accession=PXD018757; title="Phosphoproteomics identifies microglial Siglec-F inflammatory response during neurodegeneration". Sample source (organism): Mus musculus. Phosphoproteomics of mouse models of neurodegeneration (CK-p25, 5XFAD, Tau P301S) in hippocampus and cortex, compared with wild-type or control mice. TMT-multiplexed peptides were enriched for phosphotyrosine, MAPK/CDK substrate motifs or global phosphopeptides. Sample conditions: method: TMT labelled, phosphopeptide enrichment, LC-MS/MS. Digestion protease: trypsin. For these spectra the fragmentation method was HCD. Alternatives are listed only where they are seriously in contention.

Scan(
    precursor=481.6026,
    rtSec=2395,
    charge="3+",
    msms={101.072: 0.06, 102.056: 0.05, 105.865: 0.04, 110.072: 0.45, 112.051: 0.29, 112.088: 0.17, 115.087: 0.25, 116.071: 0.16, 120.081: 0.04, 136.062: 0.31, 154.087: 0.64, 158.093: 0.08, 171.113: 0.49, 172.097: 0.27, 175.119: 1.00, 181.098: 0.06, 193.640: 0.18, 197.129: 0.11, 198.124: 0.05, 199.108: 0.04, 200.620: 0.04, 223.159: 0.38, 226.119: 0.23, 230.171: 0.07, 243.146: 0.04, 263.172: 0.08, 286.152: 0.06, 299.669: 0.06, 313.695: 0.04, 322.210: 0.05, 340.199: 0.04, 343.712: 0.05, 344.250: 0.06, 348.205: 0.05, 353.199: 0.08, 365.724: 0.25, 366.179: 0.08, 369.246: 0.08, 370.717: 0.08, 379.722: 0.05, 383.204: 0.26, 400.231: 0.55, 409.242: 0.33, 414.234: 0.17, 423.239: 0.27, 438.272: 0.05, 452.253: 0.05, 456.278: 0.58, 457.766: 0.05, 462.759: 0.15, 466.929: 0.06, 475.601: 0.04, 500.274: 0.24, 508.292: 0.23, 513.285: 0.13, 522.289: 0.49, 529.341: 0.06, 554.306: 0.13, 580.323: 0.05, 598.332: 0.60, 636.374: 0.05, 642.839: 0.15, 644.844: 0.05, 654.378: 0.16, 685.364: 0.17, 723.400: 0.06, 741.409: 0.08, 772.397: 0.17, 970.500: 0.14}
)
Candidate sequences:
- (tmt)-RSPTSSPTPQR (99%)
Mods: a TMT 6/10/11-plex tag on the N-terminus
Theoretical neutral mass: 1441.7840 Da
Error: +1.3 ppm
Explained intensity: 56%
From protein: Dynamin-1 (Dnm1, P39053)
Protein positions: 773-783
Protein's organism: Mus musculus
Observed mass: 1441.786 Da
Order taken from the database: P3-T4, P7-T8, P9-Q10
Labelled peaks: 175.119 [y1 +R], 400.231 [y3 +PQ], 200.620 [y3^2+], 598.332 [y5 +PT], 299.669 [y5^2+], 685.364 [y6 +S], 772.397 [y7 +S], 970.500 [y9 +PT], 193.640 [b1^2+ +(tmt)-R], 379.722 [b5^2+], 423.239 [b6^2+ +S], 522.289 [b8^2+ +PT], 158.093 [y1-17], 286.152 [y2-17], 383.204 [y3-17], 580.323 [y5-18], 456.278 [b2-17], 654.378 [b4-17], 741.409 [b5-17], 370.717 [b5-18^2+], 414.234 [b6-18^2+], 462.759 [b7-18^2+], 513.285 [b8-18^2+], 475.601 [precursor-18^3+], 171.113 [int PT-28], 181.098 [int PT-18], 198.124 [int PQ-28], 199.108 [int PT], 226.119 [int PQ], 101.072 [Imm-Q], 112.088 [Imm-R-17], 230.171 [intact tag]